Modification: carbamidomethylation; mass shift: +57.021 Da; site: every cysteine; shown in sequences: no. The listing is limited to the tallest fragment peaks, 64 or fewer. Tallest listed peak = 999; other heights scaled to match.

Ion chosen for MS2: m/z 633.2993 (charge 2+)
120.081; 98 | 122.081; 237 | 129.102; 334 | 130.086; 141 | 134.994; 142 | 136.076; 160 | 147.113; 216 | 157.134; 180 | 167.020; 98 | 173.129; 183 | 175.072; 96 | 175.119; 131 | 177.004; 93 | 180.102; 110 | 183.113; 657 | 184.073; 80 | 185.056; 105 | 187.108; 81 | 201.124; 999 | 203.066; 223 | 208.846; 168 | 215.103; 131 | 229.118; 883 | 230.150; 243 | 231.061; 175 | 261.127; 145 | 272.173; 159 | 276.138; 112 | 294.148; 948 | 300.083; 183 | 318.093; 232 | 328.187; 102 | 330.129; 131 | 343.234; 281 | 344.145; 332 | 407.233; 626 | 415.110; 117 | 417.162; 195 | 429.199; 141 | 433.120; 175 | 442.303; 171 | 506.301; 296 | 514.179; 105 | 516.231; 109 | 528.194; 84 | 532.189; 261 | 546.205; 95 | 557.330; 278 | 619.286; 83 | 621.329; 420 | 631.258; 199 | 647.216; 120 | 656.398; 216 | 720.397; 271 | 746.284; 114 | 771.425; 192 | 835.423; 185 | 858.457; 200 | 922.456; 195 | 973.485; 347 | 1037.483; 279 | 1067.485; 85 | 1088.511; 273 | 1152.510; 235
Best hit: LDDSDVDVIM[Oxidation]K
Probability: 0.99
PTMs: oxidation on M10 | Molecular formula: C52H88N12O22S | Theoretical neutral mass: 1264.5857 Da | Precursor error: -1.3 ppm
Identified fragments: 129.102 [y1-H2O], 130.086 [y1-NH3], 147.113 [y1], 175.072 [internal DS-CO], 185.056 [internal DS-H2O], 187.108 [internal DV-CO], 201.124 [a2], 203.066 [internal DS], 215.103 [internal DV], 229.118 [b2], 230.150 [y2-CH4SO], 231.061 [internal DD], 261.127 [internal IM[Oxidation]], 276.138 [y2-H2O], 294.148 [y2], 300.083 [internal DDS-H2O], 318.093 [internal DDS], 328.187 [internal DVI], 330.129 [internal DVD], 343.234 [y3-CH4SO], 344.145 [b3], 407.233 [y3], 417.162 [internal DSDV], 429.199 [internal DVDV], 433.120 [internal DDSD], 442.303 [y4-CH4SO], 506.301 [y4], 528.194 [b5-H2O], 546.205 [b5], 557.330 [y5-CH4SO], 621.329 [y5], 656.398 [y6-CH4SO], 720.397 [y6], 771.425 [y7-CH4SO], 835.423 [y7], 858.457 [y8-CH4SO], 922.456 [y8], 973.485 [y9-CH4SO], 1037.483 [y9], 1088.511 [y10-CH4SO], 1152.510 [y10]

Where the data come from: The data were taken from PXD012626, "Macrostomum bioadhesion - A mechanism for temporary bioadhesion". Species sampled: Macrostomum lignano. Conditions of this sample: strain: DV1. Peptides were produced with trypsin as the protease. Fragmentation was carried out by HCD, with Q Exactive as the instrument.